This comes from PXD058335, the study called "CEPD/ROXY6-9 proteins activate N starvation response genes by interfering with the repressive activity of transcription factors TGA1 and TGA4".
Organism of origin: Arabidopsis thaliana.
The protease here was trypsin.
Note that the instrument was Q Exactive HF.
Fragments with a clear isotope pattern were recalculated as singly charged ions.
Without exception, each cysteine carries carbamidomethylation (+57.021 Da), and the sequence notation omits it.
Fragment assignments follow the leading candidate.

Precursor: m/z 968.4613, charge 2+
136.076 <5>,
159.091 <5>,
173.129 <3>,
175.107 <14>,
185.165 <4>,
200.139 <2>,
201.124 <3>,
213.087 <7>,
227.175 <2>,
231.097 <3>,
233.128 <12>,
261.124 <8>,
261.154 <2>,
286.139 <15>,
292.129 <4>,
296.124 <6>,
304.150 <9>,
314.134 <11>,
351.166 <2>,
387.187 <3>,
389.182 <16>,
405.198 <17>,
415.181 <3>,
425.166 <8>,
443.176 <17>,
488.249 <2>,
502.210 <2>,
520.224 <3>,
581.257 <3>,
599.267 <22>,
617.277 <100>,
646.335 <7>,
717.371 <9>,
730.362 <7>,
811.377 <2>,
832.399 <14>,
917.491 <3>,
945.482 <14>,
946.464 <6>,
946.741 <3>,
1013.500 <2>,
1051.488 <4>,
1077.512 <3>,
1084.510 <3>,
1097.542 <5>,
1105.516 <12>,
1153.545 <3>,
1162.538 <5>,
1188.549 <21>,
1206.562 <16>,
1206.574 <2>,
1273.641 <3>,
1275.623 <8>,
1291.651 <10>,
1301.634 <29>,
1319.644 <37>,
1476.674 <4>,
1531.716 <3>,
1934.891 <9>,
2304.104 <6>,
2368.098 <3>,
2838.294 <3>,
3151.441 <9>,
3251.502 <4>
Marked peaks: no assignments
Best candidate: no confident match
Neutral mass: 1934.908 Da